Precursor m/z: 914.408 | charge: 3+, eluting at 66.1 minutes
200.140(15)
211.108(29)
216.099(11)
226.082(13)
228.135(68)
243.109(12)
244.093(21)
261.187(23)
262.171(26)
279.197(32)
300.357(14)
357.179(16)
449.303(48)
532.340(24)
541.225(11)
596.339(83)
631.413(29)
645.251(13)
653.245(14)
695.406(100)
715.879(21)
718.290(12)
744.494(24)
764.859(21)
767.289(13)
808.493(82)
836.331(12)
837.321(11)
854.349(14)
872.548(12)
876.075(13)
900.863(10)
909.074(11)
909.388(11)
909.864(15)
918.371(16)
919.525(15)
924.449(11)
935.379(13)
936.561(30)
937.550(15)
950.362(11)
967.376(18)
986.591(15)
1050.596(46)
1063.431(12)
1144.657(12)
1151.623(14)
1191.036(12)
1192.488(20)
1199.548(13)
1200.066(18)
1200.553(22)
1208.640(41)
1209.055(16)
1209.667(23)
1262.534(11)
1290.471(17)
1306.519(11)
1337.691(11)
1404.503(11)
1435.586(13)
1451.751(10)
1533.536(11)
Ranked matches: {"LNES(+79.97)DEQHQENEGTNQLVM(+15.99)GIQK(+4.03)": 0.99}
Molecular formula: C107H170[2H]4N33O47PS; Monoisotopic mass: 2740.1949 Da; Intensity explained: 74%; Bonds covered: 13 of 22; Protein match: Transcription initiation factor TFIID subunit 7 (TAF7, Q15545); Order not fixed by the main ion series: L1-N2, S4-E10, G20-I21, Q22-K23
Ions assigned:
a2+: 200.140
b2-NH3+: 211.108
internal TN: 216.099
internal NE-H2O: 226.082
b2+: 228.135
internal NQ: 243.109
internal NE: 244.093
y2-H2O+: 261.187
y2-NH3+: 262.171
y2+: 279.197
b3+: 357.179
y4+: 449.303
y5-CH4SO+: 532.340
b5-H3PO4+: 541.225
y5+: 596.339
y6-CH4SO+: 631.413
y6+: 695.406
b12-H3PO4++: 718.290
y7-CH4SO+: 744.494
b12++: 767.289
y7+: 808.493
b14-H2O++: 837.321
b15-H3PO4++: 854.349
y8-CH4SO+: 872.548
b16-H3PO4++: 918.371
y8-NH3+: 919.525
b8-H3PO4+: 935.379
y8+: 936.561
b16++: 967.376
y9-CH4SO+: 986.591
y9+: 1050.596
b9-H3PO4+: 1063.431
y10+: 1151.623
b10-H3PO4+: 1192.488
b10+: 1290.471
b11-H3PO4+: 1306.519
y12+: 1337.691
b11+: 1404.503
b12-H3PO4+: 1435.586
y13+: 1451.751
b12+: 1533.536

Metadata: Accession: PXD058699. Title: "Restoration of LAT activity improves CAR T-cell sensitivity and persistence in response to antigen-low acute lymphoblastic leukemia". Organism(s): Homo sapiens. The proteins had been digested by trypsin. Instrument: Q Exactive HF-X, HCD.